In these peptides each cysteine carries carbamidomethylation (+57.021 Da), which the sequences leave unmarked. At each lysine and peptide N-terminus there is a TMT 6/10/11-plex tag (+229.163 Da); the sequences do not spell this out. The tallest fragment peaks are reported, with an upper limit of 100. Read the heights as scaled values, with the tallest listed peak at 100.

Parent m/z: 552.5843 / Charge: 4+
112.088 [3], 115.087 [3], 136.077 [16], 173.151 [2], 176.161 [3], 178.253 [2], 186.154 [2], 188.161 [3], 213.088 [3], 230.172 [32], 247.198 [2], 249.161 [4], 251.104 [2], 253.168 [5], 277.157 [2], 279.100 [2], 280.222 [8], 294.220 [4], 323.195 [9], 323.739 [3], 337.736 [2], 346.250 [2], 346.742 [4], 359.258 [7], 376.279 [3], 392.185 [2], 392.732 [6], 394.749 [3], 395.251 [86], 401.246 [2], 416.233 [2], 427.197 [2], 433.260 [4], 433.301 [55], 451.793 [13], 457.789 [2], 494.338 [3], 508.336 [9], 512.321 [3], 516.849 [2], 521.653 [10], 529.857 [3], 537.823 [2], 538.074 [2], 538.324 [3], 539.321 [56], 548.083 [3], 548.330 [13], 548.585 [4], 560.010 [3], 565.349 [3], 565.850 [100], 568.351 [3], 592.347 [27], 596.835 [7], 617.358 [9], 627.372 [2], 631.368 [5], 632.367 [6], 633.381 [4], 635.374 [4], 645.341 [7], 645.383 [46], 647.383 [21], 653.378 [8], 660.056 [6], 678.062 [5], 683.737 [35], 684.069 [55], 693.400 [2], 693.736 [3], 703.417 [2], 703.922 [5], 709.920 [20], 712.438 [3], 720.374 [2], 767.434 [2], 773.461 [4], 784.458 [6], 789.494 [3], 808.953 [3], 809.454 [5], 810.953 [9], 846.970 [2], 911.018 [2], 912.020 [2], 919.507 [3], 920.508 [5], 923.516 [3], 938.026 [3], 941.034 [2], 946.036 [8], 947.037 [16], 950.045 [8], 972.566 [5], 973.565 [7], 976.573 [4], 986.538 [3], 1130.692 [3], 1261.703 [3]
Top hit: KSDILDYLRPDGK
Estimated probability: 0.99
Other possibilities: none found
Molecular formula: C91[13C]12H170N21[15N]3O28; Matched intensity: 66%; Cleavages seen: 12 of 12; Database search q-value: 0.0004; From protein: S-adenosylmethionine synthase (metK, B8FSB9); Position in protein: 165-177; Taxon: Desulfitobacterium hafniense; Measured neutral mass: 2206.308 Da; Stretches of unproven order: none
Identified fragments: 112.088 is immonium R-17, 136.077 is immonium Y, 213.088 is int(PD), 230.172 is whole tag, 249.161 is int(YL-28), 251.104 is int(DY-28), 277.157 is int(YL), 279.100 is int(DY), 294.220 is b1(2+), 323.195 is y4(2+), 337.736 is b2(2+), 376.279 is y1, 392.185 is int(LDY), 392.732 is y5-17(2+), 395.251 is b3(2+), 401.246 is y5(2+), 433.260 is int(YLR), 433.301 is y2, 451.793 is b4(2+), 457.789 is y6(2+), 508.336 is b5(2+), 521.653 is b9(3+), 539.321 is y7(2+), 548.083 is p-18(4+), 548.330 is y3, 565.850 is b6(2+), 592.347 is b11(3+), 596.835 is y8(2+), 627.372 is y4-18, 645.383 is y4, 647.383 is b7(2+), 653.378 is y9(2+), 703.922 is b8(2+), 709.920 is y10(2+), 767.434 is y11(2+), 773.461 is b9-17(2+), 784.458 is y5-17, 789.494 is b3, 810.953 is y12(2+), 1130.692 is b6

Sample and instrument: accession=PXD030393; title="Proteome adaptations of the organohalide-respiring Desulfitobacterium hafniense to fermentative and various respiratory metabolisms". The sample under study is from Desulfitobacterium hafniense DCB-2. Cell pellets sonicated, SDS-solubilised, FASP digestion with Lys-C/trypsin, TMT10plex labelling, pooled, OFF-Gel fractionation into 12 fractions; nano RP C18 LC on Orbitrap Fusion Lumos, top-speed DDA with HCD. Proteins were digested with trypsin. For these measurements the instrument was Orbitrap Fusion Lumos and fragmentation was done by HCD.